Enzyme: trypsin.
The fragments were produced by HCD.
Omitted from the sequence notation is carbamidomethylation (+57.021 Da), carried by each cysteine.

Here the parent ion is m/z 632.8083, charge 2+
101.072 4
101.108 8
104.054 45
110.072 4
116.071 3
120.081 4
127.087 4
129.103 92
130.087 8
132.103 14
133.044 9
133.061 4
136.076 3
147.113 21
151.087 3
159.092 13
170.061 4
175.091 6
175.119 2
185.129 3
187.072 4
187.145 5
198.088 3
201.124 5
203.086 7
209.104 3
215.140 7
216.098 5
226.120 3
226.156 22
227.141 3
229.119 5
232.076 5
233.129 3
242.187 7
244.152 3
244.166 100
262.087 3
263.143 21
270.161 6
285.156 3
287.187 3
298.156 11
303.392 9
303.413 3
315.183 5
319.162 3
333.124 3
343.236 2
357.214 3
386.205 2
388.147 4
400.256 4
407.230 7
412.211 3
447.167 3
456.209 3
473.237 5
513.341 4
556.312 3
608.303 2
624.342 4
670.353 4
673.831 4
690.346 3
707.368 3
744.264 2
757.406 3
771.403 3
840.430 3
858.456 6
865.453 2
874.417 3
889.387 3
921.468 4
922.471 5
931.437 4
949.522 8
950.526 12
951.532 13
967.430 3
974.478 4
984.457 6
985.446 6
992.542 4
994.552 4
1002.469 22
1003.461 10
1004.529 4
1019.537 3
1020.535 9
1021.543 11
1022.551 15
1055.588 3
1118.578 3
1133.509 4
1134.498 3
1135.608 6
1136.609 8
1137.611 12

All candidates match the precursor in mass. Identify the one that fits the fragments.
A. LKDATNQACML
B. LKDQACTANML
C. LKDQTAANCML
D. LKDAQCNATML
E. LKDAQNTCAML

E, namely LKDAQNTCAML. Matched b and y ions: 8 for A, 7 for B, 6 for C, 7 for D and 11 for E.

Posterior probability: 99%
Identified fragments: {"y1 +L": 132.103, "y2 +M": 263.143, "b2 +LK": 242.187, "b3 +D": 357.214, "b5 +AQ": 556.312, "b6 +N": 670.353, "b7 +T": 771.403, "b7(2+)": 386.205, "b8 +C": 931.437, "b9 +A": 1002.469, "b10 +M": 1133.509, "y10-NH3": 1134.498, "b9-H2O": 984.457, "b9-NH3": 985.446, "a9": 974.478, "Imm-Q": 101.072, "Imm-K": 101.108, "Imm-M": 104.054, "Imm-C(cam)": 133.044}